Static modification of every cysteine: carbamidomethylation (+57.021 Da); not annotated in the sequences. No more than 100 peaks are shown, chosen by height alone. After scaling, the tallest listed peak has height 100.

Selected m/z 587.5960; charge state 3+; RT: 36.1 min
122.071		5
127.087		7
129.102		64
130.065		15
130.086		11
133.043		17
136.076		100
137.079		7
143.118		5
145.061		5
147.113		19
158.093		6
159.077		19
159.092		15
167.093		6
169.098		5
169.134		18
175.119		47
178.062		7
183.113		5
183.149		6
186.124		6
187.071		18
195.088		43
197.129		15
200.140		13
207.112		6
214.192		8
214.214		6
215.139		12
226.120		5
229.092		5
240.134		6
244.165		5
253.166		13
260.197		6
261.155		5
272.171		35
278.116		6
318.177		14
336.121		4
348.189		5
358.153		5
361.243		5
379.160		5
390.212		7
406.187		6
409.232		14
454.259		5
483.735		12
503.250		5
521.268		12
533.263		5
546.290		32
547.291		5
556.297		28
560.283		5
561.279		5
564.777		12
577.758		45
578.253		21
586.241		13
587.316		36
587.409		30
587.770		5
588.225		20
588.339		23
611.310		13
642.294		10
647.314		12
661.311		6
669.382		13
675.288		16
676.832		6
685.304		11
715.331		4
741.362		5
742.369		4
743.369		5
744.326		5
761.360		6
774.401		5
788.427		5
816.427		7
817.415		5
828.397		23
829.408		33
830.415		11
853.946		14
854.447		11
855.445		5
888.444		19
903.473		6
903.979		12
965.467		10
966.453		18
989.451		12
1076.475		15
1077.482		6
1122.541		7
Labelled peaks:
y1: 175.12
y2: 272.17
y3: 409.23
y4: 556.30
y5: 669.38
y6: 829.41
y7: 989.45
y8: 1076.48
b2: 195.09
b3: 358.15
b6: 685.30
y1-NH3: 158.09
a2: 167.09
immonium C(cam): 133.04
immonium Y: 136.08
immonium Y iso1: 137.08
y6 iso1: 830.42
y8 iso1: 1077.48
Ranked matches: {"GHYNNVSCCLFHPR": "high, 99%"}
Molecular formula: C75H109N25O21S2
Theoretical neutral mass: 1759.7671 Da
Explained intensity: 31%
Bond coverage: 10 of 13
Protein's organism: Dreissena polymorpha

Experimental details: Organism of origin: Dreissena polymorpha. Digest: trypsin. Spectra were acquired on Q Exactive.